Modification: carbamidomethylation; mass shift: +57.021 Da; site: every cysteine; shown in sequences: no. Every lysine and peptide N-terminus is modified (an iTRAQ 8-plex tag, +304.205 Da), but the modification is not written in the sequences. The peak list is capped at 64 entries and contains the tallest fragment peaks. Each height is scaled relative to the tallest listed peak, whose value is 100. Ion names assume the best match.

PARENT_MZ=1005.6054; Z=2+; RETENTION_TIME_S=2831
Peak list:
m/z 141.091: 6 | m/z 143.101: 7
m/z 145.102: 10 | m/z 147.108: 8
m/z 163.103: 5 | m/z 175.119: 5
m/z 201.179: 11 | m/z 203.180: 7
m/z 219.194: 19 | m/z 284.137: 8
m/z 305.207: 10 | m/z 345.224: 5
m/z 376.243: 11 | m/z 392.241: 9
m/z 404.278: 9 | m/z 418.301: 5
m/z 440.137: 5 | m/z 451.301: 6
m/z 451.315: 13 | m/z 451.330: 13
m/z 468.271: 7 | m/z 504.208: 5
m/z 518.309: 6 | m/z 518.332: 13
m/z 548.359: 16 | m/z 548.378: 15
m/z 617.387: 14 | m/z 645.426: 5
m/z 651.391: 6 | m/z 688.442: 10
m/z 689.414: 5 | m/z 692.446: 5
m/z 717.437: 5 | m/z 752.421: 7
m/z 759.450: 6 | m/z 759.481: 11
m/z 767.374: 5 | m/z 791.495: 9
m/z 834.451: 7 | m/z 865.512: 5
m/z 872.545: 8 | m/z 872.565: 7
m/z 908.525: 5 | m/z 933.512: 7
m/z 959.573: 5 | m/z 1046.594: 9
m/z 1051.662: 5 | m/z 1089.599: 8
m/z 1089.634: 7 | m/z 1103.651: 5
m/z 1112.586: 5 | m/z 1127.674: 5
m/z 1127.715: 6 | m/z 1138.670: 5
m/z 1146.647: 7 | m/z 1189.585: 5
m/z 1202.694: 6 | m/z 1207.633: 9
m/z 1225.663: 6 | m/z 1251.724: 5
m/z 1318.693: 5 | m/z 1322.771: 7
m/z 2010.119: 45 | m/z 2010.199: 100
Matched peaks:
- prec, 2010.199
- b4, 617.387
- b3, 518.332
- y1, 451.315
- b1, 376.243
- b6, 759.481
- b5, 688.442
- b9, 1046.594
- b7, 872.545
- y10, 1322.771
- y3, 651.391
- y8, 1138.670
- y5, 865.512
- y9, 1251.724
- b8, 959.573
- b10-H2O, 1127.674
Peptide candidates:
#1 AAAVAALSSVLTAEK: very strong, 99%
Modified residues: only the fixed ones
Elemental formula: C75[13C]14H156N22[15N]2O27
Theoretical neutral mass: 2009.1982 Da
Mass error: -1.0 ppm
Intensity explained: 37%
Backbone bonds with an ion: 11 of 14

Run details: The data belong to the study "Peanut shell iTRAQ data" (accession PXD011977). Species sampled: Arachis hypogaea. Cleavage enzyme: trypsin. Note that the instrument was TripleTOF 5600.